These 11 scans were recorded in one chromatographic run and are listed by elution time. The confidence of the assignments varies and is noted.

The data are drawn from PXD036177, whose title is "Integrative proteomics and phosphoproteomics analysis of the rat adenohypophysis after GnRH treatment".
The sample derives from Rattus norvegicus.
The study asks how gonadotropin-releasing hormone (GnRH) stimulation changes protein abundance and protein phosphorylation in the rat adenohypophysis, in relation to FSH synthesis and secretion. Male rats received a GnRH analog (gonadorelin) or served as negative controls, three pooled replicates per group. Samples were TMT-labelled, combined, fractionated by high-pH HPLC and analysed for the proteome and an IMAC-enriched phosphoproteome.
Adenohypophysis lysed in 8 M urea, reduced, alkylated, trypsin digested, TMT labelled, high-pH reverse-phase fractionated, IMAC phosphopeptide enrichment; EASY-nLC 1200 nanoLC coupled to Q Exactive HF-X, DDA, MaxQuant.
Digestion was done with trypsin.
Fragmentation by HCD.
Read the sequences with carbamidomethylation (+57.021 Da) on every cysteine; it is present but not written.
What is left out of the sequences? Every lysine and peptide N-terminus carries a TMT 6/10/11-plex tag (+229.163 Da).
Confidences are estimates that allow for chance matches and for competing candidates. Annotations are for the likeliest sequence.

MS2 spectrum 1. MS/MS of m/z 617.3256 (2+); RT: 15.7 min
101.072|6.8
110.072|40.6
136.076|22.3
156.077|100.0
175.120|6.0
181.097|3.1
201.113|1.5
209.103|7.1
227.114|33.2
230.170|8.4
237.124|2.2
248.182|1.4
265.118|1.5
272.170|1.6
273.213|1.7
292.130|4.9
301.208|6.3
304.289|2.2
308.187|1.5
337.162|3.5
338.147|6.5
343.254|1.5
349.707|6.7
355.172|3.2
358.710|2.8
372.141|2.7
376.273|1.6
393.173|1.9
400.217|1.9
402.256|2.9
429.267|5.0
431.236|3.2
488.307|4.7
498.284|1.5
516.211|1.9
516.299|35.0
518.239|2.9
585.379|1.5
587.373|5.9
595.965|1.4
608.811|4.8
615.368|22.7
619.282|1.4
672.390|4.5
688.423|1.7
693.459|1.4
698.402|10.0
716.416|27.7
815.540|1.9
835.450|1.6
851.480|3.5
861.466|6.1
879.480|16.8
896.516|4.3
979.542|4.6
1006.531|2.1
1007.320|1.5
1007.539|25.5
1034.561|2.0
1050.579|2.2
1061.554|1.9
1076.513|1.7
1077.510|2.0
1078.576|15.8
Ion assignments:
175.120,y1
619.282,y5
301.208,b1
402.256,b2
516.299,b3
615.368,b4
498.284,b3-H2O
273.213,a1
488.307,a3
587.373,a4
608.811,p-NH3 2+
230.170,intact tag
Putative peptide: ATNVESNNR (prob. 0.50)

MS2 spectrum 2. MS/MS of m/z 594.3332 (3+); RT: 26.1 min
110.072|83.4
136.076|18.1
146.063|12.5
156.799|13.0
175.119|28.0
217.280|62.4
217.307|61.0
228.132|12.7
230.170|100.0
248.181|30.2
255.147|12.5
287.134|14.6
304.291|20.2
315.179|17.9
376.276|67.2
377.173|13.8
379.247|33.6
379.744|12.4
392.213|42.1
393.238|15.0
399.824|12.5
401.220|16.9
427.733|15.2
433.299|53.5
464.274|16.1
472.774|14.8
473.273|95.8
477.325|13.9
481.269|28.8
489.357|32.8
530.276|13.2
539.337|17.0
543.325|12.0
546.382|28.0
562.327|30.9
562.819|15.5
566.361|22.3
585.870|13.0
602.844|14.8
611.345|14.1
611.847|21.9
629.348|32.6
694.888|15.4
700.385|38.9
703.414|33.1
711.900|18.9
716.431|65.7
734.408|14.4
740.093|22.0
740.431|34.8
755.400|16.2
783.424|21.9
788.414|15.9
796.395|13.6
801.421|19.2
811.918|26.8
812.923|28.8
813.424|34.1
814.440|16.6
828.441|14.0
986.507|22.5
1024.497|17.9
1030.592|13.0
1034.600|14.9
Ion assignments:
175.119,y1
379.247,y4 2+
629.348,y10 2+
694.888,y11 2+
393.238,b1
796.395,b6
1024.497,b8
755.400,b10 2+
255.147,y2-NH3
136.076,Imm-Y
230.170,intact tag
Putative peptide: YMGTGGIDQKPR (prob. 0.30)

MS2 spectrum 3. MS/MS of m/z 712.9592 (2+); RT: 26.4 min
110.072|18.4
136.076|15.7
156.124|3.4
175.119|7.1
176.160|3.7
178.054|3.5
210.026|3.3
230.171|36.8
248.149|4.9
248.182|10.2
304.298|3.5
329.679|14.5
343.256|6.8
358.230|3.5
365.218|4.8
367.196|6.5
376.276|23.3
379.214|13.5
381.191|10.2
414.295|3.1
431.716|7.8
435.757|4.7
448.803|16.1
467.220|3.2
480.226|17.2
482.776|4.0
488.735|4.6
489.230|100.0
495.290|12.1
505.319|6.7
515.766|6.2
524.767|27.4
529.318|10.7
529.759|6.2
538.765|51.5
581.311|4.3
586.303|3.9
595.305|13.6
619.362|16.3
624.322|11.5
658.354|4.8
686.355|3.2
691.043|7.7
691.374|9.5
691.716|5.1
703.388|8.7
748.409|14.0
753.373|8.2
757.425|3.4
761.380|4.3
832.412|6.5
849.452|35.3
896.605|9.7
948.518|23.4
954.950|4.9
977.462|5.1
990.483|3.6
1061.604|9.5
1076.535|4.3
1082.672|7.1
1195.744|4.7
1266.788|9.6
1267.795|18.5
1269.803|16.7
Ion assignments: no ion series assigned
Putative peptide: no confident match
Part of the spectrum fits: YGSSHTDVIVTENEK, charge 3, m/z 713.05; its peaks: y1 376.276, y2 505.319, y3 619.362, b4 624.322, y4 748.409, b5 761.380, y5 849.452, y6 948.518, y7 1061.604

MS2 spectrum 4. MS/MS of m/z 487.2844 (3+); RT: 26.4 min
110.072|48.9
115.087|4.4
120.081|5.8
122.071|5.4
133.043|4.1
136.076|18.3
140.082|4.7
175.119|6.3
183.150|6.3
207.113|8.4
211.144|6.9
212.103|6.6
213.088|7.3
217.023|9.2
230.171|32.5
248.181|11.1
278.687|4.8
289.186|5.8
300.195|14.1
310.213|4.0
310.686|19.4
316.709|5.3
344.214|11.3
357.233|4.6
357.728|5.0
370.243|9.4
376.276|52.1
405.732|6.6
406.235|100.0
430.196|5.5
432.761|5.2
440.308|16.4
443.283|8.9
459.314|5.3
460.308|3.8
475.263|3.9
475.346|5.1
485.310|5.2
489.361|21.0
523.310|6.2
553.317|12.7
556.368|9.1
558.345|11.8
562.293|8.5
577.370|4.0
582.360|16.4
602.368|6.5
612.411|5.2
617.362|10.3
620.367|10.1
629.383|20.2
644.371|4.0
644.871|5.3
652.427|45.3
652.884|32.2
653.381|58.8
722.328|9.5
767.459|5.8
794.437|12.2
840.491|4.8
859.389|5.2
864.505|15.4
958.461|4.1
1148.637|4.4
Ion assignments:
376.276,y1
523.310,y2
620.367,y3
310.686,y3 2+
344.214,b1
558.345,b3
629.383,b4
459.314,y2-CH4SO
556.368,y3-CH4SO
278.687,y3-CH4SO 2+
767.459,y5-CH4SO
230.171,intact tag
Putative peptide: NLTAPNPM(ox)K (prob. 0.80)

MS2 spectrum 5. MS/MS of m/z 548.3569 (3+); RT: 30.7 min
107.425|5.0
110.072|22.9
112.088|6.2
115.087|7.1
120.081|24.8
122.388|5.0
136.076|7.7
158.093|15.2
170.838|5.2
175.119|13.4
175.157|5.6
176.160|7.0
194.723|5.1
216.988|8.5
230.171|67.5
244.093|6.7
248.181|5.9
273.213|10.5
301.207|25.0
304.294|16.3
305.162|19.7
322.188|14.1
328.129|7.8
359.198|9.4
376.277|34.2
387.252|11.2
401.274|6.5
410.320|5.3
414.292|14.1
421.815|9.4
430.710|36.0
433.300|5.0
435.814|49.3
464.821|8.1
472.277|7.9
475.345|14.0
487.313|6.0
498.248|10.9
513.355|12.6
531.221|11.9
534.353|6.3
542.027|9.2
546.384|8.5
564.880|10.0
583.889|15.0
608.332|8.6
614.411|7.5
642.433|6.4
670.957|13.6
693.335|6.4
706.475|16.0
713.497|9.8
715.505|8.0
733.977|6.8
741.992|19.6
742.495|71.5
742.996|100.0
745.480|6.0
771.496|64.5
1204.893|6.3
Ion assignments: no ion series assigned
Putative peptide: unidentified

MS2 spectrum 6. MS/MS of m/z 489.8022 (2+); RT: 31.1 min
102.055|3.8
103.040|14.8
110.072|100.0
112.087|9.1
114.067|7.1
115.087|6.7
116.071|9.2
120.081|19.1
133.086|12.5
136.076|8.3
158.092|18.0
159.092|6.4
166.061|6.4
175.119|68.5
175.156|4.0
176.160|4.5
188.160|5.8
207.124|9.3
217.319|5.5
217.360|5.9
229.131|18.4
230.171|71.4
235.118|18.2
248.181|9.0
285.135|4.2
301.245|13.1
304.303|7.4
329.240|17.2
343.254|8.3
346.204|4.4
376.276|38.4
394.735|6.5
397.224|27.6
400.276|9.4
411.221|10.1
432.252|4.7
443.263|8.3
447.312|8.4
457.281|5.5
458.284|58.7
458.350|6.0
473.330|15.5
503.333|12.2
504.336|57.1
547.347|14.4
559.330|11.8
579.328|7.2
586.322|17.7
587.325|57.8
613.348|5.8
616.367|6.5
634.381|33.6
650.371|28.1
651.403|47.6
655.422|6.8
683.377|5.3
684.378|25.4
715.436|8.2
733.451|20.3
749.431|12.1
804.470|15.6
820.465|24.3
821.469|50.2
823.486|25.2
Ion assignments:
175.119,y1
432.252,y4
579.328,y5
650.371,y6
329.240,b1
400.276,b2
547.347,b3
634.381,b4
733.451,b5
158.092,y1-NH3
229.131,y2-NH3
616.367,b4-H2O
715.436,b5-H2O
301.245,a1
112.087,Imm-R-NH3
120.081,Imm-F
230.171,intact tag
Putative peptide: VAFSVAR (prob. 0.85)
Intensity explained: 31%; Cleavages seen: 6 of 6

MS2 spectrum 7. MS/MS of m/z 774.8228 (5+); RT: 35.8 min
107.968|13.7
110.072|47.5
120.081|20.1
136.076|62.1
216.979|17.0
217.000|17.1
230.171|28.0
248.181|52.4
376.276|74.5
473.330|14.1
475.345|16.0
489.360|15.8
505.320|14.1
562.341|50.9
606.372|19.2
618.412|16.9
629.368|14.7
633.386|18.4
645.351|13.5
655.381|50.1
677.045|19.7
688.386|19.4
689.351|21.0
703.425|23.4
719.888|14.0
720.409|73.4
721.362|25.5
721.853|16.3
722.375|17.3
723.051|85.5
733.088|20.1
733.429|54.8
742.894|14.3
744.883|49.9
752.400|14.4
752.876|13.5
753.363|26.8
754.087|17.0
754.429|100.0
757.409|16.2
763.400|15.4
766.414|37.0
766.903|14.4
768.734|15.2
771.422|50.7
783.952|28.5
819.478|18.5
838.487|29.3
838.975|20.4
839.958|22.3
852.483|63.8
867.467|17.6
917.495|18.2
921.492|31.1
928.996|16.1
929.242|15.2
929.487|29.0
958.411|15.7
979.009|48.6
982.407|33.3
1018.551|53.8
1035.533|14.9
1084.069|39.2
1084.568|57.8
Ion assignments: no ion series assigned
Putative peptide: unknown

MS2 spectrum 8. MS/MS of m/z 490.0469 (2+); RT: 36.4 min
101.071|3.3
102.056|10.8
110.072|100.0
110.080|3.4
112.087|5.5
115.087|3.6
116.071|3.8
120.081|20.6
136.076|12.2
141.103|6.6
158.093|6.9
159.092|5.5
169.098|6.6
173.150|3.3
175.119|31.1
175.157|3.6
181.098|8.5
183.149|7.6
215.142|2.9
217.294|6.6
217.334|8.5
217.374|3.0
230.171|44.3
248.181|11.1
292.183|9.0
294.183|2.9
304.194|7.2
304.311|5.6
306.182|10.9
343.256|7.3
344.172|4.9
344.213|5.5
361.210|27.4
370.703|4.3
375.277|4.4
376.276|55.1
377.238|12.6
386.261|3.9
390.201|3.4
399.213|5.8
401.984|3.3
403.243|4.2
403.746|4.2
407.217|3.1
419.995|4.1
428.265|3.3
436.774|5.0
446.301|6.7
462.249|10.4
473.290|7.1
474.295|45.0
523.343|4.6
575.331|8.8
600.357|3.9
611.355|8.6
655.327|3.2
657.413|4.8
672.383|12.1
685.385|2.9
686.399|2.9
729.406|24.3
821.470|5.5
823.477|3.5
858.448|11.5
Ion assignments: no ion series assigned
Putative peptide: no peptide assigned
Part of the spectrum fits: MIHEGPLTWR, charge 3, m/z 490.27; its peaks: y1 175.119, y3 462.249, b2 474.295, y4 575.331, b3 611.355, y5 672.383, y6 729.406, y7 858.448

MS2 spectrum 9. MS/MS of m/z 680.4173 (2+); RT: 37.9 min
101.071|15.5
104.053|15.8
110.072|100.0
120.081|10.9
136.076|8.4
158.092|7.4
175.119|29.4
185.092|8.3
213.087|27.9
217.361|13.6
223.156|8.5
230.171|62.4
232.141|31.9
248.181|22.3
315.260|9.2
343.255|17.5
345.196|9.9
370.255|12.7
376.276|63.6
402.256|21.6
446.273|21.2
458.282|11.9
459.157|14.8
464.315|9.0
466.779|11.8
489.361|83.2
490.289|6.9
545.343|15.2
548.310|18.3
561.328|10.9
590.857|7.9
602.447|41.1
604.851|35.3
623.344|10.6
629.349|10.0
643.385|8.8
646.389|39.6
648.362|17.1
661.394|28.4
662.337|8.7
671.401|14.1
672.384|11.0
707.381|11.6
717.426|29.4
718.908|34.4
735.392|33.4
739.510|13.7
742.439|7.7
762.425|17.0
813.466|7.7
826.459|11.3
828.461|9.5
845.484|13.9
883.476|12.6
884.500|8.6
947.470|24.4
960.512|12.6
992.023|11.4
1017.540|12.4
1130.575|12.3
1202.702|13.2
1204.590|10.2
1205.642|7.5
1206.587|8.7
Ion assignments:
376.276,y1
489.361,y2
602.447,y3
343.255,b1
458.282,b2
315.260,a1
230.171,intact tag
Putative peptide: IDENGLIK (prob. 0.35); or DIQDGLLK (prob. 0.05)
Likely also present: IM(ox)ASSPDMDQATVSALR, charge 3, m/z 680.01; its peaks: y1 175.119, y4 446.273, b2 490.289, y5 545.343, b3 561.328, y6 646.389, b4 648.362, y7 717.426, b5 735.392, y8 845.484, b7 947.470, y9 960.512, y11 1206.587

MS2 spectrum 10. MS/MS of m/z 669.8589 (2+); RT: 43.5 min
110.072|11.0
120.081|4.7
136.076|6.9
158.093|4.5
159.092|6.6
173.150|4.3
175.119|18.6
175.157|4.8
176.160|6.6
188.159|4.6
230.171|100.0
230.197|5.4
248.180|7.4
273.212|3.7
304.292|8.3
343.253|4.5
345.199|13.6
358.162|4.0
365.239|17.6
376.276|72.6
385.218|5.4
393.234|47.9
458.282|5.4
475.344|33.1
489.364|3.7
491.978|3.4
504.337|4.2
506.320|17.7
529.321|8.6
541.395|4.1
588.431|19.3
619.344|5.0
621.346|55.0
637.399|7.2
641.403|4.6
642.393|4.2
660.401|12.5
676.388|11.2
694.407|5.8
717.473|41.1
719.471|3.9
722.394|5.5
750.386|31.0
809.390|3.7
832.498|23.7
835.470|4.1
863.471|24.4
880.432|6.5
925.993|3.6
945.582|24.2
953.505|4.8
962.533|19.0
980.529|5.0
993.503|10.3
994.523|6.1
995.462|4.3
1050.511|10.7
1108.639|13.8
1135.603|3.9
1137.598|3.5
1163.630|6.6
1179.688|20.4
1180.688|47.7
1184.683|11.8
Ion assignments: no ion series assigned
Putative peptide: unidentified
Part of the spectrum fits: YLDEIVK, charge 2, m/z 669.41; its peaks: y1 376.276, y2 475.344, b2 506.320, y3 588.431, b3 621.346, y4 717.473, b4 750.386, y5 832.498, b5 863.471, y6 945.582

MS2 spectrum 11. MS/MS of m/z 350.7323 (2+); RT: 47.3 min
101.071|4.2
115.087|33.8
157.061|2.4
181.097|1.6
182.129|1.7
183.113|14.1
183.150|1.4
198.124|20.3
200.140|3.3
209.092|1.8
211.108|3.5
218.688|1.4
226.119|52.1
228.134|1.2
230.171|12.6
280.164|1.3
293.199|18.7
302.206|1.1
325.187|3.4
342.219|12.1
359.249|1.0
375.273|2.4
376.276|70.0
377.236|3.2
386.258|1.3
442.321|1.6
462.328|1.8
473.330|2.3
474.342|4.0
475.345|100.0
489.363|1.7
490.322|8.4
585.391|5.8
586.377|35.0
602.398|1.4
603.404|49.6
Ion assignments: no ion series assigned
Putative peptide: unidentified